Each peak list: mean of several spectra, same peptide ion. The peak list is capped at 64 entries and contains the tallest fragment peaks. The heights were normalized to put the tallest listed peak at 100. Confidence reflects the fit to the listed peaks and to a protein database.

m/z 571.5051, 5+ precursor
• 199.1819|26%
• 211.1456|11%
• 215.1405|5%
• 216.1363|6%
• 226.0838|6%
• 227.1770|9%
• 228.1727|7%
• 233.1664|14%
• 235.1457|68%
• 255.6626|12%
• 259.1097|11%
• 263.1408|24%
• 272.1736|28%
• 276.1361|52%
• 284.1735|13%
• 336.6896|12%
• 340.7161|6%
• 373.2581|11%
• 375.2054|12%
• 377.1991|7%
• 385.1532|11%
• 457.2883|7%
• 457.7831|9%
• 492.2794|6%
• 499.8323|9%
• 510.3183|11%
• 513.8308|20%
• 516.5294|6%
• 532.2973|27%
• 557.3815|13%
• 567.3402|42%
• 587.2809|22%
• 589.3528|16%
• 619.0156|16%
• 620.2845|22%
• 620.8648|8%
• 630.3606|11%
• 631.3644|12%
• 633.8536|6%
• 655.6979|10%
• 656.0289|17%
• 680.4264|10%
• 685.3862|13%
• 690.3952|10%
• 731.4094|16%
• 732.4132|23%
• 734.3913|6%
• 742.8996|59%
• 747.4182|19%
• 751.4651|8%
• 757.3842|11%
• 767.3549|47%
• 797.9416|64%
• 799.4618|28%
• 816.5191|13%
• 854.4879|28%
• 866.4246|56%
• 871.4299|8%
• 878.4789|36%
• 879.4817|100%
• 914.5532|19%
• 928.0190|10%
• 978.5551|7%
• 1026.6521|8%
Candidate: GASKGEGLGNQFLTNIRETEAIGHVVR
How sure: very high, 99%
Modifications: none
Calculated mass: 2852.4893 Da
Cleavages seen: 14 of 26
Source protein: Ribosome-binding ATPase YchF (ychF, P0ABU2)
Residues: 79-105
Species: Escherichia coli
Order not shown by the fragments: G1-G7, L8-G9, R17-E20, V25-R27
What each peak is: y4 2+ = 255.66, y5 2+ = 284.17, y6 2+ = 340.72, y3 = 373.26, y4 = 510.32, y14 3+ = 532.30, y5 = 567.34, b7 = 587.28, y16 3+ = 619.02, y11 2+ = 633.85, y6 = 680.43, y12 2+ = 690.40, y13 2+ = 747.42, y7 = 751.47, b9 = 757.38, y14 2+ = 797.94, y15 2+ = 854.49, b10 = 871.43, y16 2+ = 928.02

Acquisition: The sample comes from Escherichia coli. Frag. method: HCD.